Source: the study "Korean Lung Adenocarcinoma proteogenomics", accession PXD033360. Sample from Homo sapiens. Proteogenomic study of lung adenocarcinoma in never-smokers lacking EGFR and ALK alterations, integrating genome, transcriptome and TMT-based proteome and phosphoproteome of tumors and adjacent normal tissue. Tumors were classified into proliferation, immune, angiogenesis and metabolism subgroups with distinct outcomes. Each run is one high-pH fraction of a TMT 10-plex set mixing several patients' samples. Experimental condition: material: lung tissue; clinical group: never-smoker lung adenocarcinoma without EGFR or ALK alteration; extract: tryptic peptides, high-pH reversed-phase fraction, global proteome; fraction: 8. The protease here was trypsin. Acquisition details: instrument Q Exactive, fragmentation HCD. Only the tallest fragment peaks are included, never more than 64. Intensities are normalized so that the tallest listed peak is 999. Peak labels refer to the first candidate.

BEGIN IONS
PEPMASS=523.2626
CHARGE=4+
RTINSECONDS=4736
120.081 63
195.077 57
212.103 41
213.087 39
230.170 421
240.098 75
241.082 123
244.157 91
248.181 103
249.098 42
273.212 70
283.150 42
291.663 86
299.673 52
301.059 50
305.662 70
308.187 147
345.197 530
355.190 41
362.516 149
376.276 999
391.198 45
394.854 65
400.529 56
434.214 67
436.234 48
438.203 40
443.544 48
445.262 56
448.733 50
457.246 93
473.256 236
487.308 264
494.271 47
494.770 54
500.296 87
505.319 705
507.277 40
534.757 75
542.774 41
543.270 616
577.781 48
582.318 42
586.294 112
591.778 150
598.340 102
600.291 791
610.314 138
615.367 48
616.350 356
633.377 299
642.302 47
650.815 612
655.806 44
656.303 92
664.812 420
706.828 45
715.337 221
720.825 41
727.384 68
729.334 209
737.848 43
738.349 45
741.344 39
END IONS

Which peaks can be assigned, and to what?
120.081 → Imm-F
230.170 → whole tag
244.157 → y2-H2O^2
305.662 → b3^2
308.187 → y3-H2O^2
345.197 → b1
362.516 → b7^3
376.276 → y1
400.529 → b8^3
443.544 → b9^3
445.262 → a2
448.733 → b5-NH3^2
457.246 → b5^2
473.256 → b2
487.308 → y2-H2O
505.319 → y2
534.757 → b7-NH3^2
543.270 → b7^2
582.318 → a3
591.778 → b8-NH3^2
600.291 → b8^2
610.314 → b3
615.367 → y3-H2O
616.350 → y3-NH3
633.377 → y3
655.806 → b9-H2O^2
656.303 → b9-NH3^2
664.812 → b9^2
720.825 → b10-NH3^2
729.334 → b10^2

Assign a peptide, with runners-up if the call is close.
(tmt)-DQHFRGDNEEQEK(tmt)
Confidence: 0.99

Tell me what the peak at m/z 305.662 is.
The ion b3^2 gives the peak at m/z 305.662; it corresponds to the first 3 residues (DQH), charge 2+.

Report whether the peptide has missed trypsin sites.
n = 1; after R5.

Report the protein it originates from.
Nuclear cap-binding protein subunit 2 (NCBP2, P52298), residues 22 to 34.

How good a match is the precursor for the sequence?
Referenced to the computed m/z of 523.2630, the error is -0.8 ppm.